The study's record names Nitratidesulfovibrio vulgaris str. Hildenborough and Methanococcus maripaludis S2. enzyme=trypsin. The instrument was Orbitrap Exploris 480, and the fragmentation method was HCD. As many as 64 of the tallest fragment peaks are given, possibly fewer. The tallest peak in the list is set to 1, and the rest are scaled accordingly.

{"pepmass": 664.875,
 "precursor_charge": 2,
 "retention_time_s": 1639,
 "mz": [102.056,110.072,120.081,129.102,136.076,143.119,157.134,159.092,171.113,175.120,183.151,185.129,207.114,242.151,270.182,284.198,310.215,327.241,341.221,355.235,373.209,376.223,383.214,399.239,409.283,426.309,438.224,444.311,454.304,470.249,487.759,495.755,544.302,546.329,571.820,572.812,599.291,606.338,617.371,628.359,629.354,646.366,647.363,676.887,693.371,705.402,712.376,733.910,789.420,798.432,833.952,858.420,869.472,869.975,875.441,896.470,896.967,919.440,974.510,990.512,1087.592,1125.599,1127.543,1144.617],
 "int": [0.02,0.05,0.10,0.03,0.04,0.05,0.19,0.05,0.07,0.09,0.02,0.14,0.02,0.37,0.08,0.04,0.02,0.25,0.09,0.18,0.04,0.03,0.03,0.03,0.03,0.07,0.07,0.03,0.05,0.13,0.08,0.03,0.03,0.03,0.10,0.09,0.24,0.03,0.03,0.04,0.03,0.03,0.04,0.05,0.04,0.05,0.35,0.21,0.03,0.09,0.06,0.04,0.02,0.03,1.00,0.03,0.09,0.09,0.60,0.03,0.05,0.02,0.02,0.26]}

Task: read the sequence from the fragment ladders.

With m/z 664.875 and charge 2+, the precursor has a neutral mass of 1327.735 Da.

The y series goes from the C-terminus, and its starting value is water plus a proton (19.018):
y1 175.120: +156.102 = R
y3 383.214: +208.094 = possibly A + H (order not shown)
y4 470.249: +87.035 = S
y5 599.291: +129.042 = E
y6 712.376: +113.085 = L/I
y7 875.441: +163.065 = Y
y8 974.510: +99.069 = V
y9 1087.592: +113.082 = L/I
y10 1144.617: +57.025 = G
Beyond the last y ion, up to the whole peptide (MH+): 184.13 = possibly A + L/I (order not shown)

Reading from the N-terminal end, the b series starts at a proton (1.007):
b2 185.129: +184.122 = possibly A + L/I (order not shown)
b3 242.151: +57.022 = G
b4 355.235: +113.084 = L/I
b5 454.304: +99.069 = V
b6 617.371: +163.067 = Y

That gives [184.122]GLVYLES[208.094]R; these steps do not settle the rest. L stands for leucine or isoleucine, which have the same mass.

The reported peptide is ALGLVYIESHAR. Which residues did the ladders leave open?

184.122 = AL (calculated 184.121)
208.094 = HA (calculated 208.096)
Peptide mass: 1327.725 Da (calculated).

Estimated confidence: secure
Fragment ions:
- y1, 175.120
- y3, 383.214
- y4, 470.249
- y5, 599.291
- y6, 712.376
- y7, 875.441
- y7++, 438.224
- y8, 974.510
- y8++, 487.759
- y9, 1087.592
- y9++, 544.302
- y10, 1144.617
- y10++, 572.812
- y11++, 629.354
- b2, 185.129
- b3, 242.151
- b4, 355.235
- b5, 454.304
- b6, 617.371
- y7-NH3, 858.420
- a2, 157.134
- a4, 327.241
- a5, 426.309
- internal LG-CO, 143.119
- internal LG, 171.113
- internal GLV, 270.182
- internal LGL, 284.198
- internal LVY, 376.223
- imm E, 102.056
- imm H, 110.072
- imm Y, 136.076